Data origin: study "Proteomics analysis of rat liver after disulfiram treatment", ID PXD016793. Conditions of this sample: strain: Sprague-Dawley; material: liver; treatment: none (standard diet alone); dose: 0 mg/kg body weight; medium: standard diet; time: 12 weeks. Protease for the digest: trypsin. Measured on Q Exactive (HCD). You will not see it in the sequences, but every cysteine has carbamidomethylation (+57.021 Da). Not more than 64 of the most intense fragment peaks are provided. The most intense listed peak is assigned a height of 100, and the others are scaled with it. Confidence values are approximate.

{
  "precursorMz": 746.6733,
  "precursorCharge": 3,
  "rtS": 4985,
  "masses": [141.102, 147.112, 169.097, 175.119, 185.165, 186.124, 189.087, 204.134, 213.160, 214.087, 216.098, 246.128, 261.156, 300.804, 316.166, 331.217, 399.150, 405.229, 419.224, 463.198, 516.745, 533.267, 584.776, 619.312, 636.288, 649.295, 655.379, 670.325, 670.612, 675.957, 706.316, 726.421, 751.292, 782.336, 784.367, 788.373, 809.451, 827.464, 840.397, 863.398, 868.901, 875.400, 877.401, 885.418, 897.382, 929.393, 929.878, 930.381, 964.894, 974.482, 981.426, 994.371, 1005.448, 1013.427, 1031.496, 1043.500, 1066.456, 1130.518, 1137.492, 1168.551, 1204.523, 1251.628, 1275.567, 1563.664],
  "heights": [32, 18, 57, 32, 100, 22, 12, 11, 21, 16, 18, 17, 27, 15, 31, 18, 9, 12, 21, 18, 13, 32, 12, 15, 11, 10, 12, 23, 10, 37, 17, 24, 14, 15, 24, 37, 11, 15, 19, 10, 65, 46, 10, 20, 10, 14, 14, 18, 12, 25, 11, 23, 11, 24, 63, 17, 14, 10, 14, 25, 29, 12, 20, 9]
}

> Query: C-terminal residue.
Lysine, symbol K.

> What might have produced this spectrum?
VIPAFM[Oxidation]CQAGDFTNHNGTGGK [99%]

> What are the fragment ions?
185.165 a2+
675.957 y19+++
533.267 y6+
316.166 PAF internal
1204.523 y12+
261.156 y3+
784.367 y8+
1013.427 y19++
670.325 y7+
186.124 y2-H2O+
419.224 y5+
213.160 b2+
1275.567 y13+
885.418 y9+
216.098 GTG internal
930.381 b17-NH3++
147.112 y1+
463.198 PAFM[Oxidation] internal
782.336 y15++
751.292 PAFM[Oxidation]CQ internal
929.393 y17++
516.745 y10++
964.894 y18++
981.426 y19-CH4SO++
204.134 y2+
897.382 y17-CH4SO++
1563.664 y15+
Likely co-fragmented peptide: TSGKPIAATM[Oxidation]CIGPEGDLHGVSPGECAVR [z=4] - y1+ 175.119, b2+ 189.087, b7+ 655.379, y7+ 788.373, b9+ 827.464, y8+ 875.400, y10+ 1031.496, y11+ 1168.551